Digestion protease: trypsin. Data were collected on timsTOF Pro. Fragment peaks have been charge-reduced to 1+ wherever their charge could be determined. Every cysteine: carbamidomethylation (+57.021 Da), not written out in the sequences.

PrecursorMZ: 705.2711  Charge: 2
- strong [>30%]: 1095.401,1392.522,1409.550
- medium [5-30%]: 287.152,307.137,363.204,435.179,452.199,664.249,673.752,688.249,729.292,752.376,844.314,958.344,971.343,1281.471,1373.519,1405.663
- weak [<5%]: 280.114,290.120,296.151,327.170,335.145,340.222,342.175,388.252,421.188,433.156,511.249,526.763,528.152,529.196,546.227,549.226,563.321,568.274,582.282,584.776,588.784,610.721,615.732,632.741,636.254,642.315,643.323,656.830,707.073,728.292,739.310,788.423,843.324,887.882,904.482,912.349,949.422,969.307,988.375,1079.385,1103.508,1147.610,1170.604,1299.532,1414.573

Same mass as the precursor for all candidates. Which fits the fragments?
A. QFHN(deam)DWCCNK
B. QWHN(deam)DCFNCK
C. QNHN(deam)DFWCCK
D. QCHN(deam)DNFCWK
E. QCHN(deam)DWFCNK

Choice B (QWHN(deam)DCFNCK). Matched fragment ions of the b and y series: 2 for A, 7 for B, 1 for C, 2 for D and 3 for E.

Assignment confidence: probable
Ion assignments:
mz,ion
287.152,a2
290.120,y2-17
421.188,y3
435.179,b3-17
452.199,b3
528.152,internal-HN(deam)DC
549.226,b4-18
632.741,y9-17^2
664.249,b5-18
728.292,y5
843.324,y6
958.344,y7
971.343,b7-18
1095.401,y8
1281.471,y9
1409.550,precursor